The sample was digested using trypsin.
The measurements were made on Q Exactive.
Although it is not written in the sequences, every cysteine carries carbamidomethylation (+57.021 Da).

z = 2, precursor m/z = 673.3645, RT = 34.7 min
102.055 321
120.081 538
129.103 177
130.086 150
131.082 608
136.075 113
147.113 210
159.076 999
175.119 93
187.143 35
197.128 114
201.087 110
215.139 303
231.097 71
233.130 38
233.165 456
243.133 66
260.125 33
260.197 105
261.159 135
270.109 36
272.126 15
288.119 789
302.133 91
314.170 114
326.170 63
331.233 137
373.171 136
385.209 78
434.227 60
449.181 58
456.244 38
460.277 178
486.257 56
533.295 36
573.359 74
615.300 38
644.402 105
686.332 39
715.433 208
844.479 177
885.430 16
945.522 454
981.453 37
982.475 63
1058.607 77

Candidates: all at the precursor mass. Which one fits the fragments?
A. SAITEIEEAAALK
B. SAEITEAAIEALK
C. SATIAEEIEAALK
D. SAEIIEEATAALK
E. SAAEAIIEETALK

B, which is SAEITEAAIEALK. How many b and y ions match? 5 for A, 12 for B, 6 for C, 7 for D and 4 for E.

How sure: near certain
What each peak is: imm(E) at 102.055; y1-H2O at 129.103; y1-NH3 at 130.086; a2 at 131.082; y1 at 147.113; b2 at 159.076; int(IT-CO) at 187.143; int(IT-H2O) at 197.128; int(AE) at 201.087; int(IT) at 215.139; int(TE) at 231.097; int(EI) at 243.133; a3 at 260.125; y2 at 260.197; b3-H2O at 270.109; int(EAA) at 272.126; b3 at 288.119; int(TEA) at 302.133; int(AEI) at 314.170; y3 at 331.233; int(TEAA) at 373.171; int(EAAI) at 385.209; y4 at 460.277; y5 at 573.359; y6 at 644.402; y7 at 715.433; y8 at 844.479; y9 at 945.522; y10 at 1058.607